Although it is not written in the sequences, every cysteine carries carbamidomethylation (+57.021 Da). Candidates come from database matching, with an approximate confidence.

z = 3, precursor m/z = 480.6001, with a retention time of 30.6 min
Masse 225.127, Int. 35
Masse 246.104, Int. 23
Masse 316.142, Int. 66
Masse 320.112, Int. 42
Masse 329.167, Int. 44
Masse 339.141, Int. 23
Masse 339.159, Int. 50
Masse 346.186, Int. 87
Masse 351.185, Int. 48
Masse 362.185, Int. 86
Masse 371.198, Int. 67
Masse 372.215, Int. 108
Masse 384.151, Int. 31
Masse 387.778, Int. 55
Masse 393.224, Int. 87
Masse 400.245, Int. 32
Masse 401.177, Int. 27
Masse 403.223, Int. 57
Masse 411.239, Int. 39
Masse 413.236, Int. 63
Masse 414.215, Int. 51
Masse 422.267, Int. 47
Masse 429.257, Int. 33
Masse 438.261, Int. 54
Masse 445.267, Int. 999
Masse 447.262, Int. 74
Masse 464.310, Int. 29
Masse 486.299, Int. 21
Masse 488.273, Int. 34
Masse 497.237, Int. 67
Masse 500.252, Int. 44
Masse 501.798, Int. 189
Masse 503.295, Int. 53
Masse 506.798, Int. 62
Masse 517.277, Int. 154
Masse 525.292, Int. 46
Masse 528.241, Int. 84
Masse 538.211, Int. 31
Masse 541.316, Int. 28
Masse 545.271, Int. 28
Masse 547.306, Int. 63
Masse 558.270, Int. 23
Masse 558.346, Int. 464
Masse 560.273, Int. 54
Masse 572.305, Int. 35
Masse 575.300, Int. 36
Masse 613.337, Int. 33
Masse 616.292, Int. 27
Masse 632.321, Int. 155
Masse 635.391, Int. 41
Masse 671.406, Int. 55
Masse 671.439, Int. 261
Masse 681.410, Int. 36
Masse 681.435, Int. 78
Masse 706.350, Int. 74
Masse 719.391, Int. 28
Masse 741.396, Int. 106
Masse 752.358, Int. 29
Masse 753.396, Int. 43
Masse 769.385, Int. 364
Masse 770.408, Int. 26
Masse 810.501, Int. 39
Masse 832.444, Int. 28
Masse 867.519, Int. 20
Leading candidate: [-17.0265]-QLVNHGHILVNGR (prob. 99%)
Mods: cyclisation to pyroglutamate on the N-terminus | Chemical formula: C63H102N22O17 | Error: -0.6 ppm | Matched intensity: 34% | Cleavages seen: 7 of 12 | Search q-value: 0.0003 | Species: Arabidopsis thaliana | Measured neutral mass: 1438.778 Da | Stretches of unproven order: Q1-L2, V3-N4, L9-V10, N11-R13
Fragment matches:
b2 225.127
y3-NH3 329.167
y3 346.186
int(VNH) 351.185
y9++ 501.798
y5-NH3 541.316
a5 547.306
b5-NH3 558.270
y5 558.346
b5 575.300
b6 632.321
y6 671.439
b7-NH3 752.358
b7 769.385

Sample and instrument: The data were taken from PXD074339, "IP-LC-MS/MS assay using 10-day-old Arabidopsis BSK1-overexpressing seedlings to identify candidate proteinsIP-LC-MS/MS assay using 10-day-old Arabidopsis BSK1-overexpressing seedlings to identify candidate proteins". The analysed material came from Arabidopsis thaliana. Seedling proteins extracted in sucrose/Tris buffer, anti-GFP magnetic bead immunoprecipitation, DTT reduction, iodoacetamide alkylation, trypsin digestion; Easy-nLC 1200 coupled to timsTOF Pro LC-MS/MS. Recorded for this sample: material: seedlings; time: 10 days; extract: anti-GFP immunoprecipitation. Enzyme: trypsin. Fragmentation by CID; spectra measured on timsTOF Pro.